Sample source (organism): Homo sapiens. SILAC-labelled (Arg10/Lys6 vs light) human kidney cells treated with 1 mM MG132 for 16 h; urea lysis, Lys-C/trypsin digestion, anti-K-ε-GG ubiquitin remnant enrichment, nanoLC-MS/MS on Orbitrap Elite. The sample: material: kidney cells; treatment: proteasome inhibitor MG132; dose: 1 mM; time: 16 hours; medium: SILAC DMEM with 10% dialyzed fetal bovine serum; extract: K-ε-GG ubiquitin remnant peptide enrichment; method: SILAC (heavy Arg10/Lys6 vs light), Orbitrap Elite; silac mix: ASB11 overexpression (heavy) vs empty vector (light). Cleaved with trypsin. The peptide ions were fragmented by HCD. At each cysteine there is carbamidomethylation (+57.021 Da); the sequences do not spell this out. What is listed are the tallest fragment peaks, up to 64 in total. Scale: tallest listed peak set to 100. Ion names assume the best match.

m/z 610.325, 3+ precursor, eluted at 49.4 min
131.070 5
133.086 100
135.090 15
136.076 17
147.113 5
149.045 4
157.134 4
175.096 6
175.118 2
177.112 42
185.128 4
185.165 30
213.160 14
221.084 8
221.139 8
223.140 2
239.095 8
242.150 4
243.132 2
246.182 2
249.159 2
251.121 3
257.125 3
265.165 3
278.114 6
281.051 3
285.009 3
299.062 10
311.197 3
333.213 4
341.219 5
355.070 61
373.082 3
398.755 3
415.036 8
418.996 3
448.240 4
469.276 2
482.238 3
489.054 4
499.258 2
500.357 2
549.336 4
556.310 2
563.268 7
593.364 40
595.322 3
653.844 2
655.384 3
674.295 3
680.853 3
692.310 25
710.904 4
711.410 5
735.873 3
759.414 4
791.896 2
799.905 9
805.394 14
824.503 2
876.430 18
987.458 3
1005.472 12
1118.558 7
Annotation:
147.113 → y1+ +K
246.182 → y2+ +V
333.213 → y3+ +S
448.240 → y4+ +D
563.268 → y5+ +D
692.310 → y6+ +E
805.394 → y7+ +I
876.430 → y8+ +A
1005.472 → y9+ +E
1118.558 → y10+ +L
680.853 → y11++ +K(gg)
213.160 → b2+ +VL
341.219 → b3+ +Q
469.276 → b4+ +Q
711.410 → b5+ +K(gg)
824.503 → b6+ +L
674.295 → y6-H2O+
987.458 → y9-H2O+
735.873 → y12-H2O++
799.905 → y13-H2O++
185.165 → a2+
499.258 → internal QQK(gg)
556.310 → internal K(gg)LEA
Interpretation: VLQQK(gg)LEAIEDDSVK
Est. probability: 0.99
Modifications: a diglycine remnant of ubiquitin on K5
Molecular formula: C78H133N21O29
Share of listed intensity explained: 31%
Cleavages seen: 13 of 14
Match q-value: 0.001
Taxon: Homo sapiens
Order taken from the database: V1-L2